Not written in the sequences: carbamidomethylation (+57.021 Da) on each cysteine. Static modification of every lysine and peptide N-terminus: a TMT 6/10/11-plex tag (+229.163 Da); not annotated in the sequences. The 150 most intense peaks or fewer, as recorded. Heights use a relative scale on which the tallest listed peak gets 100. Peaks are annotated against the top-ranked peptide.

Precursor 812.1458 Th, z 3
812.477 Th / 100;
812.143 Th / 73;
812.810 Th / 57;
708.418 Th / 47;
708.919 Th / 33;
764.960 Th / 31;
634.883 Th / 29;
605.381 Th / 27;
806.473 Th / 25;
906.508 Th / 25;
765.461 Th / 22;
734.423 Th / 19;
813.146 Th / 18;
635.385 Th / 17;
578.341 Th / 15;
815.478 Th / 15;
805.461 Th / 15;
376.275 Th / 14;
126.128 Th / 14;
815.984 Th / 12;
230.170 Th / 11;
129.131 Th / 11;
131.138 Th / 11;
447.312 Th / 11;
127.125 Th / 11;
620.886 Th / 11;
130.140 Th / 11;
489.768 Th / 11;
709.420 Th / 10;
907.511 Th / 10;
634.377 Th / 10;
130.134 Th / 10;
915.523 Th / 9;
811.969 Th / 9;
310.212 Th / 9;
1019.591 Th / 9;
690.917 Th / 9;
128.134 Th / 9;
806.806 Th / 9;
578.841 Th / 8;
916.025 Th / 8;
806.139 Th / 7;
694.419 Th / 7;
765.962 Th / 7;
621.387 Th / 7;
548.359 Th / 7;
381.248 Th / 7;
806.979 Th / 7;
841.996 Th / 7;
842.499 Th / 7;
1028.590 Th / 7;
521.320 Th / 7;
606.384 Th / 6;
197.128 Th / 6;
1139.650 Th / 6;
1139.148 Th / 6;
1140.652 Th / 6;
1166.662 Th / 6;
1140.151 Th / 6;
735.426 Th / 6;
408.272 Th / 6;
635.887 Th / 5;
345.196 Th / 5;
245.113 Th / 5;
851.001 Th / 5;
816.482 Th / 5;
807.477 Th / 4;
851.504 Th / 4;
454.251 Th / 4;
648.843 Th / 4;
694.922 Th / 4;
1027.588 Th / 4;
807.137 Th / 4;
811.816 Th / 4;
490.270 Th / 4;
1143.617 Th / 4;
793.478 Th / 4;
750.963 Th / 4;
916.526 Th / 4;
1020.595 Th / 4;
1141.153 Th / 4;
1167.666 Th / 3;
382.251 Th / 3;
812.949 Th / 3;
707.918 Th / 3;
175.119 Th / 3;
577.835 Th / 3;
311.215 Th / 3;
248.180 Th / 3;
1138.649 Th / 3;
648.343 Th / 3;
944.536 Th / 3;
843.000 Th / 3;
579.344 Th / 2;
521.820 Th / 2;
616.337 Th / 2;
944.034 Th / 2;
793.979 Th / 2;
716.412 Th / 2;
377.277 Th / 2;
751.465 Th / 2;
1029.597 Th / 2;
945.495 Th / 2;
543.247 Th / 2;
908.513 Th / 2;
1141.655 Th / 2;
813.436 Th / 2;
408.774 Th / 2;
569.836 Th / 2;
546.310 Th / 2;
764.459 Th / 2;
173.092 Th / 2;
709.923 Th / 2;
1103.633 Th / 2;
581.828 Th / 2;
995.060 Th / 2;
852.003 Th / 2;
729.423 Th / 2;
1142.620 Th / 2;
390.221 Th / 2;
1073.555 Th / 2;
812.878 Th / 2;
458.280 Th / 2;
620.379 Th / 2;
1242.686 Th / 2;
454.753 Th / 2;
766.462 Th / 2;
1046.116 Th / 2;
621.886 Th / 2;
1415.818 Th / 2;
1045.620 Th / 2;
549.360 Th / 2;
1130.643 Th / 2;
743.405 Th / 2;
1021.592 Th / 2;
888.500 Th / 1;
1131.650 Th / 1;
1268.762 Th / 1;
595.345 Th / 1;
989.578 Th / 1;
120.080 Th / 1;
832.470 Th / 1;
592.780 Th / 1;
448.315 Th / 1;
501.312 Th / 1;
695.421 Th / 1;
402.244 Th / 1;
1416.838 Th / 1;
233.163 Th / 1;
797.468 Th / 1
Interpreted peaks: 376.275: y1 +K, 447.312: y2 +A, 548.359: y3 +T, 605.381: y4 +G, 734.423: y5 +E, 805.461: y6 +A, 906.508: y7 +T, 1019.591: y8 +I, 1166.662: y9 +F, 1045.620: y15++, 345.196: b1 +D, 458.280: b2 +I, 408.272: b3++ +K, 521.320: b5++ +PE, 578.341: b6++ +N, 1268.762: b7 +I, 634.883: b7++, 1415.818: b8 +F, 708.418: b8++, 764.960: b9++ +I, 815.478: b10++ +T, 851.001: b11++ +A, 915.523: b12++ +E, 944.034: b13++ +G, 716.412: y5-H2O, 888.500: y7-H2O, 1138.649: b6-NH3, 841.996: b11-H2O++, 806.139: p-H2O+++, 806.473: p-NH3+++, 812.143: p+++, 173.092: int(TA), 120.080: immonium F, 230.170: tag ion, 126.128: tag reporter, 127.125: tag reporter, 128.134: tag reporter, 129.131: tag reporter, 130.134: tag reporter, 130.140: tag reporter, 131.138: tag reporter, 377.277: y1 isotope, 408.774: b3++ isotope, 448.315: y2 isotope, 521.820: b5++ isotope, 549.360: y3 isotope, 578.841: b6++ isotope, 579.344: b6++ 2nd isotope, 606.384: y4 isotope, 635.385: b7++ isotope, 635.887: b7++ 2nd isotope, 708.919: b8++ isotope, 709.420: b8++ 2nd isotope, 709.923: b8++ 3rd isotope, 735.426: y5 isotope, 765.461: b9++ isotope, 765.962: b9++ 2nd isotope, 766.462: b9++ 3rd isotope, 806.806: p-NH3+++ isotope, 807.137: p-NH3+++ 2nd isotope, 807.477: p-NH3+++ 3rd isotope, 812.477: p+++ isotope, 812.810: p+++ 2nd isotope, 813.146: p+++ 3rd isotope, 815.984: b10++ isotope, 816.482: b10++ 2nd isotope, 842.499: b11-H2O++ isotope, 843.000: b11-H2O++ 2nd isotope, 851.504: b11++ isotope, 852.003: b11++ 2nd isotope, 907.511: y7 isotope, 908.513: y7 2nd isotope, 916.025: b12++ isotope, 916.526: b12++ 2nd isotope, 944.536: b13++ isotope, 1020.595: y8 isotope, 1021.592: y8 2nd isotope, 1046.116: y15++ isotope, 1167.666: y9 isotope
Proposed peptide: DIKPENIFITAEGTAK (0.99)
Calculated mass: 2433.4088 Da | Error: +2.8 ppm | Intensity explained: 78% | Backbone bonds with an ion: 14 of 15 | Residues whose order the peaks leave open: P4-E5

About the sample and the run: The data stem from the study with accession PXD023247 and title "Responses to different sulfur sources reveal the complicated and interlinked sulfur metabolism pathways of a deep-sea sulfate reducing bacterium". The sample analysed here came from Oceanidesulfovibrio marinus. Sample details: run type: fraction series; strain: CS1; material: cells. Protein digestion was performed with trypsin. The mass spectrometer used was Q Exactive Plus, with HCD as the fragmentation method.